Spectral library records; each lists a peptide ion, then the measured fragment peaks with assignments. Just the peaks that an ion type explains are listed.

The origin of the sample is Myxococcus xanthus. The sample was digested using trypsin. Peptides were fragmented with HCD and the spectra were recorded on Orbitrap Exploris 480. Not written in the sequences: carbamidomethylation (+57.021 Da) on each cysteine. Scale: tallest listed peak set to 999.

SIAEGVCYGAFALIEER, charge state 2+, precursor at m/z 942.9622
{258.109, 205} "internal-AEG"
{272.164, 162} "b3"
{433.205, 214} "y3"
{440.218, 160} "b5-18"
{458.228, 99} "b5"
{546.289, 129} "y4"
{659.368, 110} "y5"
{730.408, 163} "y6"
{877.489, 245} "y7"
{933.961, 113} "prec-18^2"
{948.506, 97} "y8"
{1005.541, 649} "y9"
{1168.607, 434} "y10"
{1328.631, 999} "y11"
{1427.699, 178} "y12"
{1484.730, 348} "y13"
{1613.755, 99} "y14"
{1684.782, 86} "y15"
How sure: confident

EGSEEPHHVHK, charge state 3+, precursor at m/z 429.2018
{256.094, 143} "b3-18"
{259.094, 122} "internal-EE"
{260.655, 94} "y4^2"
{266.161, 180} "y2-18"
{284.173, 278} "y2"
{329.183, 269} "y5^2"
{367.183, 115} "y9^3"
{377.710, 999} "y6^2"
{383.244, 116} "y3"
{433.226, 604} "y7-18^2"
{442.231, 170} "y7^2"
{497.748, 500} "y8-18^2"
{502.290, 86} "y4-18"
{506.752, 210} "y8^2"
{520.301, 239} "y4"
{541.265, 91} "y9-18^2"
{550.268, 253} "y9^2"
{569.772, 117} "y10-18^2"
{578.777, 151} "y10^2"
{657.359, 131} "y5"
{754.411, 220} "y6"
How sure: confident

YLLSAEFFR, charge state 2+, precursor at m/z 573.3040
{277.155, 305} "b2"
{669.335, 216} "y5"
{756.366, 633} "y6"
{869.451, 999} "y7"
{982.531, 109} "y8"
How sure: confident

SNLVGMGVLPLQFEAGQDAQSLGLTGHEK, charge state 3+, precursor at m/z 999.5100
{315.166, 999} "b3"
{339.204, 126} "internal-PLQ"
{345.159, 109} "internal-VGMG"
{414.236, 119} "b4"
{470.235, 110} "y4"
{471.254, 140} "b5"
{571.278, 128} "y5"
{720.858, 97} "y14^2"
{741.385, 279} "y7"
{871.454, 92} "b9"
{941.515, 178} "y9"
{1054.536, 117} "y20-18^2"
{1063.536, 816} "y20^2"
{1111.543, 131} "y21-17^2"
{1120.079, 394} "y21^2"
{1140.610, 149} "y11"
{1198.120, 363} "y23^2"
{1255.620, 127} "y12"
{1263.641, 120} "y24^2"
{1292.139, 467} "y25^2"
{1341.687, 174} "y26^2"
{1440.730, 234} "y14"
{1511.759, 107} "y15"
{1512.752, 161} "y15+i"
{1640.788, 137} "y16"
{1787.853, 169} "y17"
{2126.062, 240} "y20"
How sure: confident

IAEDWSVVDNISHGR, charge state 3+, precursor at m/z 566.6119
{449.230, 254} "y8^2"
{456.231, 625} "y4"
{542.277, 369} "y10^2"
{635.320, 308} "y11^2"
{683.361, 385} "y6"
{757.357, 272} "y13^2"
{757.854, 321} "y13^2+i"
{792.868, 378} "y14^2"
{798.387, 927} "y7"
{897.453, 999} "y8"
{996.524, 370} "y9"
{1083.551, 590} "y10"
How sure: confident